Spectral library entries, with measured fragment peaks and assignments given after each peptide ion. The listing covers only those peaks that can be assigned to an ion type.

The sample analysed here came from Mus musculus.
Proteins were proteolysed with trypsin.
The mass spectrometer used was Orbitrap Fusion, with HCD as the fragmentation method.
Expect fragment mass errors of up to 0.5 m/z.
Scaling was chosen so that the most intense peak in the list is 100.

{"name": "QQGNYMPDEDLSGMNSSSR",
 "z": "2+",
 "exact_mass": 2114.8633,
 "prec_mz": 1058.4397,
 "mz": [135.99, 175.06, 239.17, 240.05, 257.07, 262.06, 296.14, 314.02, 349.18, 410.24, 411.12, 412.15, 550.28, 574.21, 575.16, 697.89, 704.30, 722.38, 738.32, 825.38, 826.29, 938.43, 1049.68, 1053.40, 1182.36, 1297.63, 1298.52, 1376.61, 1394.61, 1395.58, 1507.63, 1525.62, 1526.56, 1750.72],
 "intensity": [5, 6, 5, 14, 10, 4, 6, 4, 5, 5, 19, 6, 8, 82, 23, 6, 9, 6, 20, 12, 4, 19, 86, 11, 9, 4, 4, 6, 100, 72, 3, 15, 7, 1],
 "ion": ["Y immonium", "y1", "b2-H2O", "b2-NH3", "b2", "y2", "b3-H2O", "b3", "y3", "b4-H2O", "b4-NH3", "b4-NH3 isotope", "y5", "b5-NH3", "b5-NH3 isotope", "y13++", "b6-H2O", "b6", "y7", "y8", "y8 isotope", "y9", "prec-H2O++", "y10", "y11", "y12", "y12 isotope", "y13-H2O", "y13", "y13 isotope", "y14-H2O", "y14", "y14 isotope", "b16-NH3"]}
How sure: 0.99